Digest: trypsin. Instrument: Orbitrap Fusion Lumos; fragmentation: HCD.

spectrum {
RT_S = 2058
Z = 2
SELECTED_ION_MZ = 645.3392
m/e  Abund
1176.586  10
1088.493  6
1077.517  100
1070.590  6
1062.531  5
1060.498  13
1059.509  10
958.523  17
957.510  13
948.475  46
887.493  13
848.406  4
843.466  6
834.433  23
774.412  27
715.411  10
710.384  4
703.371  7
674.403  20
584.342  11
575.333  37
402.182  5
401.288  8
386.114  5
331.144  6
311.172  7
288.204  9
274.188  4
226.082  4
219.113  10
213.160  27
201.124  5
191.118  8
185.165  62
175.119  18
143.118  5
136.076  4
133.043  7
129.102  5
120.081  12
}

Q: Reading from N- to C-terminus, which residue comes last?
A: Arginine (R)

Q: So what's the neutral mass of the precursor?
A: With 1.00728 as the proton mass, (m/z − 1.00728) × 2 = 1288.664 Da.

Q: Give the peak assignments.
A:
y1: 175.119
y2: 288.204
y3: 401.288
y4: 575.333
y5: 674.403
y6: 834.433
y7: 948.475
y8: 1077.517
y9: 1176.586
b2: 213.160
y8-H2O: 1059.509
y8-NH3: 1060.498
a2: 185.165
immonium C(cam): 133.043

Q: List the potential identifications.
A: {"LVENC[Carbamidomethyl]VC[Propionamide]LLR": 0.90}

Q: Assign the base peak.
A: You are looking at y8 at m/z 1077.517, which corresponds to the last 8 residues (ENCVCLLR), charge 1+.

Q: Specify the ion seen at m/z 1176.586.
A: The identity of the m/z 1176.586 peak is y9: the last 9 residues (VENCVCLLR), charge 1+.

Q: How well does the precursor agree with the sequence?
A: Calculated m/z 645.3389 implies an error of +0.5 ppm.